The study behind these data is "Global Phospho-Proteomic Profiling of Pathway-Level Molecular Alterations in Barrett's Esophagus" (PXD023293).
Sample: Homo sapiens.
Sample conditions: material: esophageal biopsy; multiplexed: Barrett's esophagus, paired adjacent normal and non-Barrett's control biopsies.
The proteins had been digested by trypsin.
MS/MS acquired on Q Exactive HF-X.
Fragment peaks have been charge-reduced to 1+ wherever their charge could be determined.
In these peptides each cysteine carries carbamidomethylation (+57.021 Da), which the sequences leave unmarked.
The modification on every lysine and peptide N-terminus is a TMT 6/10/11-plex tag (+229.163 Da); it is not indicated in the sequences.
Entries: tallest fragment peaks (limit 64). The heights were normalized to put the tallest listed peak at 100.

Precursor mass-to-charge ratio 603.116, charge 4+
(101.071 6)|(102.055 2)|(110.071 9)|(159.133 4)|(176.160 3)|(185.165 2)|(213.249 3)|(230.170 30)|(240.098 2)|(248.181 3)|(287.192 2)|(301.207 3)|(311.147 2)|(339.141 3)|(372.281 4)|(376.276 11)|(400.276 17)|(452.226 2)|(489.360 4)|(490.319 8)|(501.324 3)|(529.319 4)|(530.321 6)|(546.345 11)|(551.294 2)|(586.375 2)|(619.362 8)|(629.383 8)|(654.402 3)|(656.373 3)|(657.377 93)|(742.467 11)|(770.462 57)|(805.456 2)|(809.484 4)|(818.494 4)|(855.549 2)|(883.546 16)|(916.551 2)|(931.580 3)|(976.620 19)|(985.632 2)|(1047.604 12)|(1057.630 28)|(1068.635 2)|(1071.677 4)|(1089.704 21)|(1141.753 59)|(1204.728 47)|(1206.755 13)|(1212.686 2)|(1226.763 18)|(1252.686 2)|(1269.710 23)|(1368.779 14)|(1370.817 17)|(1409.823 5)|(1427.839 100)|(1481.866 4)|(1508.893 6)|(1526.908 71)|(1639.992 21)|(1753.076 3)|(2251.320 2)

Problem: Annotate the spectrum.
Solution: y1+ +K = 376.276, y2+ +N = 490.319, y3+ +E = 619.362, y4+ +K = 976.620, y5+ +L = 1089.704, y6+ +H = 1226.763, y8+ +GS = 1370.817, y9+ +G = 1427.839, y10+ +V = 1526.908, y11+ +L = 1639.992, y12+ +L = 1753.076, b1+ +G = 287.192, b2+ +L = 400.276, b3+ +E = 529.319, b4+ +Q = 657.377, b5+ +L = 770.462, b6+ +L = 883.546, y9-H2O+ = 1409.823, y10-H2O+ = 1508.893, a2+ = 372.281, a3+ = 501.324, a4+ = 629.383, a5+ = 742.467, a6+ = 855.549, internal GGSH = 339.141, imm Q = 101.071, imm E = 102.055, imm H = 110.071, cleaved tag = 230.170

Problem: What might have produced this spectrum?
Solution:
1. GLEQLLVGGSHLKENK (confidence 99%)

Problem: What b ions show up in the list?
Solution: b1, b2, b3, b4, b5 and b6.

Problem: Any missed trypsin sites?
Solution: Yes: after K13 (1 in all).

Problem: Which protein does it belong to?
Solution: Collagen alpha-1(VI) chain (COL6A1, P12109), residues 136 to 151.

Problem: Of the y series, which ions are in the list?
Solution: y1, y2, y3, y4, y5, y6, y8, y9, y10, y11 and y12.